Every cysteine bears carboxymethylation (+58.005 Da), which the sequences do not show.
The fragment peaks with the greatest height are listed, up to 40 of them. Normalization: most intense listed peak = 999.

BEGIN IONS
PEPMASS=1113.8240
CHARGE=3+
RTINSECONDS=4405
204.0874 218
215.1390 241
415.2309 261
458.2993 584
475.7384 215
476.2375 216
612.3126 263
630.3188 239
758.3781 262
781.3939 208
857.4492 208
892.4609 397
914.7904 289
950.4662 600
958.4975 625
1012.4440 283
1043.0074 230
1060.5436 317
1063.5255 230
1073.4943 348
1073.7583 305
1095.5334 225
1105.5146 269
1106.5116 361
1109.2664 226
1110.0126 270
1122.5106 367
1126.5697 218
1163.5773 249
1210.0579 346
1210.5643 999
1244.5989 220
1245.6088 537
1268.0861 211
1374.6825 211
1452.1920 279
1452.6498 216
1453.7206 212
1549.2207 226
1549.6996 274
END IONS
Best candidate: IEFDNDADPSSESKEDQ(deam)WMGVTVQSQGPGGK
Certainty: favoured
Close rivals: IEFDN(deam)DADPSSESKEDQWMGVTVQSQGPGGK (outside chance)
Precursor neutral mass: 3338.450 Da
Fragment assignments (top candidate):
  415.2309 y5
  630.3188 y7
  758.3781 y8
  857.4492 y9
  958.4975 y10
  1245.6088 y13
  1210.5643 y23²⁺
  1268.0861 y24²⁺
  612.3126 y7-H2O
  1110.0126 y21-NH3²⁺
  215.1390 a2

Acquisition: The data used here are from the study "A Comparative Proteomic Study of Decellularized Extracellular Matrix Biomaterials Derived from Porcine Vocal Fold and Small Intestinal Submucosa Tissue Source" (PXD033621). The sample comes from Sus scrofa. Sample conditions: material: vocal fold; treatment: decellularized. Proteolytic enzyme: trypsin. The experiment used Orbitrap Fusion as its mass spectrometer.